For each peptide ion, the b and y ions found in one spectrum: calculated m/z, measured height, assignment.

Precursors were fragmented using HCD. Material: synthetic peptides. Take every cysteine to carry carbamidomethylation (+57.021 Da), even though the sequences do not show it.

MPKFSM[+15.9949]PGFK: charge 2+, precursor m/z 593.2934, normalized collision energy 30
  147.113 / 38.62 [y1]
  229.101 / 4.30 [b2]
  294.181 / 3.64 [y2]
  357.195 / 11.94 [b3]
  448.255 / 28.17 [y4]
  479.247 / 49.68 [y8++]
  504.264 / 12.45 [b4]
  527.773 / 100.00 [y9++]
  595.291 / 3.53 [y5]
  682.323 / 23.22 [y6]
  738.331 / 2.14 [b6]
  829.391 / 60.06 [y7]
  892.406 / 2.46 [b8]
  957.486 / 34.01 [y8]
  1039.474 / 2.21 [b9]
  1054.539 / 22.38 [y9]

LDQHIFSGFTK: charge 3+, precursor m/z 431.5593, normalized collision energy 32
  147.113 / 36.21 [y1]
  229.118 / 9.26 [b2]
  247.622 / 2.11 [b4++]
  248.160 / 51.56 [y2]
  304.164 / 0.74 [b5++]
  357.177 / 2.51 [b3]
  395.229 / 11.02 [y3]
  452.250 / 21.80 [y4]
  468.751 / 57.32 [y8++]
  494.236 / 43.46 [b4]
  532.780 / 2.85 [y9++]
  539.282 / 51.46 [y5]
  573.783 / 2.00 [b10++]
  590.293 / 31.13 [y10++]
  607.320 / 6.65 [b5]
  686.351 / 100.00 [y6]
  754.388 / 1.54 [b6]
  799.435 / 59.67 [y7]
  898.442 / 1.48 [b8]
  936.494 / 20.31 [y8]

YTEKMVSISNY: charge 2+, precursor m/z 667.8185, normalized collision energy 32
  182.081 / 100.00 [y1]
  265.118 / 30.30 [b2]
  296.124 / 63.57 [y2]
  383.156 / 33.62 [y3]
  394.161 / 19.04 [b3]
  522.256 / 29.03 [b4]
  653.296 / 84.13 [b5]
  752.365 / 88.96 [b6]
  839.397 / 99.90 [b7]
  952.481 / 35.50 [b8]
  1039.513 / 16.98 [b9]

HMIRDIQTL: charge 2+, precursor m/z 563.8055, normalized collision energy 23
  233.150 / 30.40 [y2]
  269.107 / 33.89 [b2]
  327.163 / 3.16 [b5++]
  361.208 / 5.40 [y3]
  382.191 / 5.52 [b3]
  447.734 / 67.72 [b7++]
  498.258 / 100.00 [b8++]
  653.319 / 9.97 [b5]
  745.420 / 5.67 [y6]
  766.403 / 9.25 [b6]
  858.504 / 48.61 [y7]
  894.461 / 35.79 [b7]
  989.545 / 35.82 [y8]
  995.509 / 5.67 [b8]

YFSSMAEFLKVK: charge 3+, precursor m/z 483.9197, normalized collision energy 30
  147.113 / 24.24 [y1]
  246.181 / 25.78 [y2]
  311.139 / 27.12 [b2]
  317.718 / 9.28 [y5++]
  374.276 / 30.76 [y3]
  382.239 / 1.18 [y6++]
  398.171 / 4.13 [b3]
  417.758 / 10.05 [y7++]
  483.278 / 34.40 [y8++]
  485.203 / 1.74 [b4]
  487.360 / 29.66 [y4]
  526.794 / 32.64 [y9++]
  570.310 / 80.18 [y10++]
  616.244 / 1.57 [b5]
  634.429 / 59.81 [y5]
  643.844 / 26.98 [y11++]
  763.471 / 66.41 [y6]
  834.508 / 100.00 [y7]
  965.549 / 34.11 [y8]
  1052.581 / 19.74 [y9]
  1139.613 / 8.75 [y10]

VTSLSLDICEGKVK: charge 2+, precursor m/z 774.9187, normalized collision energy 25
  147.113 / 18.23 [y1]
  201.123 / 29.69 [b2]
  246.181 / 13.23 [y2]
  288.155 / 17.88 [b3]
  374.276 / 2.02 [y3]
  401.239 / 10.07 [b4]
  431.298 / 12.68 [y4]
  488.271 / 8.76 [b5]
  560.340 / 7.60 [y5]
  574.803 / 19.19 [y10++]
  601.356 / 8.22 [b6]
  631.345 / 21.81 [y11++]
  674.861 / 100.00 [y12++]
  701.866 / 2.07 [b13++]
  716.383 / 18.96 [b7]
  720.371 / 31.27 [y6]
  725.385 / 49.95 [y13++]
  829.467 / 2.11 [b8]
  833.455 / 36.23 [y7]
  948.482 / 66.70 [y8]
  1061.566 / 50.00 [y9]
  1148.598 / 98.88 [y10]
  1175.561 / 3.10 [b11]
  1261.682 / 14.16 [y11]
  1303.656 / 4.34 [b12]
  1348.714 / 36.13 [y12]
  1402.725 / 10.28 [b13]
  1449.762 / 3.03 [y13]